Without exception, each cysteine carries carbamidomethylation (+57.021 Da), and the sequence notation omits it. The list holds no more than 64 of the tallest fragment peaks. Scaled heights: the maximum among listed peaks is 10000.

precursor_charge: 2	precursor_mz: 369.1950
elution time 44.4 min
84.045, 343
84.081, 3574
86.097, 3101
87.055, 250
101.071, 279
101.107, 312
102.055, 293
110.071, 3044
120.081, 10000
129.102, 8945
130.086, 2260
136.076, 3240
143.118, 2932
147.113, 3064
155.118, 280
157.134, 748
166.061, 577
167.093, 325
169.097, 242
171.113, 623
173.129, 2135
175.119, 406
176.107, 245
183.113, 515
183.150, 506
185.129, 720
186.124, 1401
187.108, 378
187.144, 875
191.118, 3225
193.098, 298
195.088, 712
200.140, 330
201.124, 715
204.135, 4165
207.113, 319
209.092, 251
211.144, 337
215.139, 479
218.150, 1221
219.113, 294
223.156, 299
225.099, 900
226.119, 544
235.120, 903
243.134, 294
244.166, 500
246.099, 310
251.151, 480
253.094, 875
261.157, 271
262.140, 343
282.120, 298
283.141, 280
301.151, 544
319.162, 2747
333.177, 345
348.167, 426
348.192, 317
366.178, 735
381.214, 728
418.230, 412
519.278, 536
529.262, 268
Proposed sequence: AFTVDGK
Estimated confidence: 0.98
Mods: none | Intensity explained: 55% | Bonds covered: 5 of 6 | Protein: FAD dependent oxidoreductase (fixC, D5REM2) | Position in protein: 392-398 | Precursor neutral mass: 736.375 Da
Ion assignments: {"84.081": "imm(K-NH3)", "101.107": "imm(K)", "120.081": "imm(F)", "129.102": "y1-H2O", "130.086": "y1-NH3", "147.113": "y1", "186.124": "y2-H2O", "187.108": "y2-NH3", "191.118": "a2", "204.135": "y2", "219.113": "b2", "301.151": "y3-H2O", "319.162": "y3", "348.192": "int. FTV", "418.230": "y4", "519.278": "y5"}

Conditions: Biological source: Fusobacterium nucleatum subsp. nucleatum ATCC 23726. Proteolysis was carried out with trypsin. Instrument and fragmentation method: Orbitrap Fusion, HCD.